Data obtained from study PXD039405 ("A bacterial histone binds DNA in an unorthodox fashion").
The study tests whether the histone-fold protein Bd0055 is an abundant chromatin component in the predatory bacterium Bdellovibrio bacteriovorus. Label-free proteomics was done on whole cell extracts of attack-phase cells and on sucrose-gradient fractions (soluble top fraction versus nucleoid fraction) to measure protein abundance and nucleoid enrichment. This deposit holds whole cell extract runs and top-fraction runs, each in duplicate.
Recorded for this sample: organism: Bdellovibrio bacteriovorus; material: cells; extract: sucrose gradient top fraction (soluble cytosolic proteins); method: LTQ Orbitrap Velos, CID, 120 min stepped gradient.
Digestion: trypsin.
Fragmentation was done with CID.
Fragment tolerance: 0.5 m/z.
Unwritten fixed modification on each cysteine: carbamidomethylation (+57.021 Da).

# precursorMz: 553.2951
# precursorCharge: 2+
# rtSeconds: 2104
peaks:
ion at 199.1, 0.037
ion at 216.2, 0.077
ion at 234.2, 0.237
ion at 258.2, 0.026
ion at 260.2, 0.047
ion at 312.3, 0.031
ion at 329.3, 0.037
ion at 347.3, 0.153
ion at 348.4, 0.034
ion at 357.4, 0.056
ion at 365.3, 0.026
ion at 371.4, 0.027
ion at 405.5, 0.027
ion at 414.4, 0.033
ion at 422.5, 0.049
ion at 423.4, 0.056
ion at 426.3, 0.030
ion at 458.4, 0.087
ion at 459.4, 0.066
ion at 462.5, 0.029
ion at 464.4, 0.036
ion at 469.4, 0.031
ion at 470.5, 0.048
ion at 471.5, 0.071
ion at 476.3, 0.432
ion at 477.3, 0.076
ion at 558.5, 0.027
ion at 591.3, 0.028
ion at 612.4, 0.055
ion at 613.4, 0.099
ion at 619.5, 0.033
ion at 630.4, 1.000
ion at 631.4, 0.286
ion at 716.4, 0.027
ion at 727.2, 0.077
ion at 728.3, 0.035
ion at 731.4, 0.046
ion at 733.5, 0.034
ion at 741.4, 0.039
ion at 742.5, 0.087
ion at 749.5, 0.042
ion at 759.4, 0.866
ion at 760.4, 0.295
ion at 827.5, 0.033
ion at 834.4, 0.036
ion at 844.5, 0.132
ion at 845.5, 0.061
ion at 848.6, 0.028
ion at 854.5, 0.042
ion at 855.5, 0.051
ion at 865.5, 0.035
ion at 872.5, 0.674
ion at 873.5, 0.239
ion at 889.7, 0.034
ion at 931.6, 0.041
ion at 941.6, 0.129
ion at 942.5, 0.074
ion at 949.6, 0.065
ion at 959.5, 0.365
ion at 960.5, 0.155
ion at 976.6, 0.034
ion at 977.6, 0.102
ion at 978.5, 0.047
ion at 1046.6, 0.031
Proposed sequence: RTVSADELSK (0.99)
Mods: none
Chemical formula: C45H80N14O18
Calculated monoisotopic mass: 1104.5775 Da
Mass error: -1.7 ppm
Cleavages seen: 8 of 9
Species: Bdellovibrio bacteriovorus
Identified fragments: y2-H2O 216.2, y2 234.2, b2 258.2, y3 347.3, b3 357.4, b4-H2O 426.3, y4-H2O 458.4, y4 476.3, y4 iso1 477.3, y5 591.3, b6-H2O 612.4, b6-NH3 613.4, b6 630.4, b6 iso1 631.4, b7-H2O 741.4, b7-NH3 742.5, y7 749.5, b7 759.4, b7 iso1 760.4, a8 844.5, y8 848.6, b8-H2O 854.5, b8-NH3 855.5, b8 872.5, b8 iso1 873.5, b9-H2O 941.6, y9 949.6, b9 959.5, b9 iso1 960.5